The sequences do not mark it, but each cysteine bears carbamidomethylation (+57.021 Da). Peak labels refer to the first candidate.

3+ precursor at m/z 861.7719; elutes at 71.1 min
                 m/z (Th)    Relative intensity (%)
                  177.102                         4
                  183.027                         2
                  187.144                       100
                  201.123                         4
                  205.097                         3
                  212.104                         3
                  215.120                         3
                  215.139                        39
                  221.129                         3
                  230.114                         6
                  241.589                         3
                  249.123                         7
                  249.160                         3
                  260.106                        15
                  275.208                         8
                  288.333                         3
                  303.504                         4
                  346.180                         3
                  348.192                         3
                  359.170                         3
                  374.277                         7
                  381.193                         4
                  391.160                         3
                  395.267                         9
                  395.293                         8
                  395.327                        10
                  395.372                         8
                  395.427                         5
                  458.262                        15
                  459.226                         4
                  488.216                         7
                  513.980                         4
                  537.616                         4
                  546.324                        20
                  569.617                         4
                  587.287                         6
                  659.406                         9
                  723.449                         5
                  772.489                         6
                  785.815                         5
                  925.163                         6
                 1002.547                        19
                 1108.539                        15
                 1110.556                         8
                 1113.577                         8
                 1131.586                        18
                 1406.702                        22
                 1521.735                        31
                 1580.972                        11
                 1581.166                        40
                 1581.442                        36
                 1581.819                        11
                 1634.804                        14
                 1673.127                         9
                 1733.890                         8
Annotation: 275.208 (y2), 374.277 (y3), 546.324 (y5), 659.406 (y6), 772.489 (y7), 1002.547 (y9), 1131.586 (y10), 1406.702 (y12), 1521.735 (y13), 1634.804 (y14), 1733.890 (y15), 215.139 (b2), 346.180 (b3), 1113.577 (y10-18), 1110.556 (y19-18(2+)), 187.144 (a2), 212.104 (internal QT-18), 221.129 (internal TF-28), 230.114 (internal QT), 249.123 (internal TF), 260.106 (internal MQ), 348.192 (internal TFV), 391.160 (internal DFQ)
Suggested sequence: TLMQQTFVLDFQEDDLIGDVKK (confident, 99%)
Modified residues: none; Formula: C115H183N27O38S; Calculated mass: 2582.2938 Da; Precursor error: +0.0 ppm; Intensity explained: 59%; Backbone bonds with an ion: 13 of 21; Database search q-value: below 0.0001; Organism: Schistosoma mansoni; Order not shown by the fragments: T1-L2, Q4-F7, F11-Q12, G18-D19

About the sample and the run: In terms of species, the sample is from Schistosoma mansoni. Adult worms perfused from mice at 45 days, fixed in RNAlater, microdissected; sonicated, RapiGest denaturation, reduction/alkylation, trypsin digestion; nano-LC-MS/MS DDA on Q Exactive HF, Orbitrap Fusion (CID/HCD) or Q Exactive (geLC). The protease used was trypsin.